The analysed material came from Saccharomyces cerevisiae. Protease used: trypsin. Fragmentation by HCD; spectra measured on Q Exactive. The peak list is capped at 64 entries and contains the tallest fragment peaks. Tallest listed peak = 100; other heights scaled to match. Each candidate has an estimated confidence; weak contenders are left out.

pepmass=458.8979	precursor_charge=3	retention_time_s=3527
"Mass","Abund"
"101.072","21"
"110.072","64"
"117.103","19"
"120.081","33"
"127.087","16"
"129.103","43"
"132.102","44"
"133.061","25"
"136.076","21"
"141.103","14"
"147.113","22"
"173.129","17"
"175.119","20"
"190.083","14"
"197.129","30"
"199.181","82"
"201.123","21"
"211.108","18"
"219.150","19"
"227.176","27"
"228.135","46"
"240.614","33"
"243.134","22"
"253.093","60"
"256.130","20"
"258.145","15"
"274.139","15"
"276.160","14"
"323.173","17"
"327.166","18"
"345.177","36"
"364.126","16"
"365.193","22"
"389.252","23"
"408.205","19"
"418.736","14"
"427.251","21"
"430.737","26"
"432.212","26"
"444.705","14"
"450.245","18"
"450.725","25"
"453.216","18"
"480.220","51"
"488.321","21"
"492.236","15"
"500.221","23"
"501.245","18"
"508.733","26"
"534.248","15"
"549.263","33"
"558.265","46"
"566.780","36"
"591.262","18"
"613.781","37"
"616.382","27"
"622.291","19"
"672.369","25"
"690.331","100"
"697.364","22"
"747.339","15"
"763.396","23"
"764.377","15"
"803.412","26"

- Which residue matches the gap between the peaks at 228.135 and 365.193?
  That is a gap of 137.058, so it matches histidine (H) (residue mass 137.059).

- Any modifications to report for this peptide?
  No, nothing to report.

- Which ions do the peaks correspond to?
  132.10 (y1), 228.14 (b2), 365.19 (b3), 480.22 (b4), 240.61 (b4^2), 450.73 (b8^2), 501.25 (b9^2), 558.27 (b10^2), 622.29 (b11^2), 243.13 (y2-17), 211.11 (b2-17), 492.24 (b9-18^2), 549.26 (b10-18^2), 613.78 (b11-17^2), 453.22 (precursor-17^3), 101.07 (immonium Q), 110.07 (immonium H)

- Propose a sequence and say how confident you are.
  1. VQHDPSVHTNQL 99%

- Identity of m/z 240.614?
  The signal at m/z 240.614 corresponds to b4^2, namely the first 4 residues (VQHD), charge 2+.

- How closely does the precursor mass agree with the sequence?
  Calculated m/z: 458.8969; error: +2.2 ppm.